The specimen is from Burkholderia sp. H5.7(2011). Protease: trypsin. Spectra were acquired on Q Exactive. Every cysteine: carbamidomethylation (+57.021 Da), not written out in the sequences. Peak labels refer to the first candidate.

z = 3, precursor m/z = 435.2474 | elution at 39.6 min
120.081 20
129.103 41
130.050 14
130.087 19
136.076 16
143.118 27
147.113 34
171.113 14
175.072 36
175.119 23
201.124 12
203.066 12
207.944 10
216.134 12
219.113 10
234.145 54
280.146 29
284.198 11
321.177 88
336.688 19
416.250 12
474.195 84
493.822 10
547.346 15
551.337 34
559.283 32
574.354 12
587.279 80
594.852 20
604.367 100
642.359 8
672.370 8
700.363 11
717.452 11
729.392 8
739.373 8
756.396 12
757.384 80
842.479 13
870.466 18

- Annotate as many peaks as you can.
  147.113: y_1; 234.145: y_2; 321.177: y_3; 547.346: y_5; 604.367: y_6; 717.452: y_7; 493.822: y_9^2; 551.337: y_10^2; 594.852: y_11^2; 203.066: b_2; 474.195: b_4; 587.279: b_5; 700.363: b_6; 757.384: b_7; 870.466: b_8; 129.103: y_1-H2O; 130.087: y_1-NH3; 216.134: y_2-H2O; 416.250: y_4-H2O; 739.373: b_7-H2O; 175.072: a_2; 559.283: a_5; 672.370: a_6; 729.392: a_7; 842.479: a_8; 143.118: internal-LG-CO; 171.113: internal-LG; 201.124: internal-LS; 284.198: internal-ILG

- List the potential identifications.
  DSDRILGILSSK
How sure: 99%

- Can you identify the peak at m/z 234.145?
  The signal at m/z 234.145 corresponds to y_2, namely the last 2 residues (SK), charge 1+.